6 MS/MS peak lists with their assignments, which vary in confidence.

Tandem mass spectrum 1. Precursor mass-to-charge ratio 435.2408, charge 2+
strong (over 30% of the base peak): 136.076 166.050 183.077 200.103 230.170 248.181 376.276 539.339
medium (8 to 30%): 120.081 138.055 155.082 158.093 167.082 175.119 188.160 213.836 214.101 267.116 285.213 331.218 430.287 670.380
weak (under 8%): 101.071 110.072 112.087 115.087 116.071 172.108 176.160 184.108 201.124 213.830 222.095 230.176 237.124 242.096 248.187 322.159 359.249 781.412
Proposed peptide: unidentified

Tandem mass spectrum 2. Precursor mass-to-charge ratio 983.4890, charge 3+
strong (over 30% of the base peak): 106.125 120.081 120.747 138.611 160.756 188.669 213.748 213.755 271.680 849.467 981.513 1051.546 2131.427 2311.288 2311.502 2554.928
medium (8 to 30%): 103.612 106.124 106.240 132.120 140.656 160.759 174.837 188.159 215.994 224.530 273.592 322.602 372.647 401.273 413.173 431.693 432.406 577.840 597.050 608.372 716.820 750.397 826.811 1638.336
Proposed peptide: unidentified

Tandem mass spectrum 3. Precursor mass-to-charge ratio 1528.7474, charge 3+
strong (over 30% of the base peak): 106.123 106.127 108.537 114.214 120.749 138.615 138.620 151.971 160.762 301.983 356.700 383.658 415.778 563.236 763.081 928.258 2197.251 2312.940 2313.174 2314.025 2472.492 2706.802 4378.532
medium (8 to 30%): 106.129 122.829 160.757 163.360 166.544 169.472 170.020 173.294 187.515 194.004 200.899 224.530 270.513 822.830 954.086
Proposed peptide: not identified

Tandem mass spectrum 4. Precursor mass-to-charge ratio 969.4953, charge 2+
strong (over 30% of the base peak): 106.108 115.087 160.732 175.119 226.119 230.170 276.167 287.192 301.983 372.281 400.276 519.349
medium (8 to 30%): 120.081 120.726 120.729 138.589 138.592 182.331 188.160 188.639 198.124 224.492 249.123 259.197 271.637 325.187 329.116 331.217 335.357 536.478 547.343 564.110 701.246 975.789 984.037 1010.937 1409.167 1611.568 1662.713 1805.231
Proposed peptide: [TMT6plex]-GLFSPSPQVFEEDTR, 55%
Ion assignments: 120.081 imm(F), 175.119 y1, 230.170 cleaved tag, 259.197 a1, 276.167 y2, 287.192 b1, 325.187 internal PQV, 372.281 a2, 400.276 b2, 519.349 a3, 547.343 b3

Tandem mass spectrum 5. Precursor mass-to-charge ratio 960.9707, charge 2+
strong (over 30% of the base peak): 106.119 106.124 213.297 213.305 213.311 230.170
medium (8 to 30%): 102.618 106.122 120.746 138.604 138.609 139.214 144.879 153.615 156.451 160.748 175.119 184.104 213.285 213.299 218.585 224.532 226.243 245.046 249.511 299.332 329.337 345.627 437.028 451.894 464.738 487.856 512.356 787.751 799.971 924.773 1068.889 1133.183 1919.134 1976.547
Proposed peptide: unknown

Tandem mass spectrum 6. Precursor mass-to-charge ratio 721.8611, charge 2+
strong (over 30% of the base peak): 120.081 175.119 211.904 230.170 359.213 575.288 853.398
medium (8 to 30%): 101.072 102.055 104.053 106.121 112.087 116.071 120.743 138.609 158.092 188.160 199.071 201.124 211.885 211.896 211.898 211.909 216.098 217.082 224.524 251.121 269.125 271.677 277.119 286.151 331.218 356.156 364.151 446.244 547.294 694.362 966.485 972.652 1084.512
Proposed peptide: [TMT6plex]-ESEFMLSSQR, 85%
Modifications: a TMT 6/10/11-plex tag on the N-terminus
Cleavages seen: 6 of 9
Protein: Kinesin-like protein subito (sub, Q9V877)
Protein's organism: Drosophila melanogaster
Ion assignments: 101.072 imm(Q), 102.055 imm(E), 104.053 imm(M), 112.087 imm(R-NH3), 120.081 imm(F), 158.092 y1-NH3, 175.119 y1, 199.071 internal SE-H2O, 201.124 internal LS, 216.098 internal SQ, 217.082 internal SE, 230.170 cleaved tag, 277.119 internal EF, 286.151 y2-NH3, 331.218 a1, 359.213 b1, 364.151 internal SEF, 446.244 b2, 547.294 a3, 575.288 b3, 853.398 b5, 966.485 b6, 1084.512 y9

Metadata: Sample origin: Drosophila melanogaster. Recorded for this sample: material: whole embryos; time: 3-5 h after egg laying (post-MZT); extract: iPOND streptavidin pull-down of EdU-labelled nascent chromatin; multiplexed conditions: EdU pulse and thymidine chase replicates. The proteins underwent trypsin digestion. These are HCD spectra.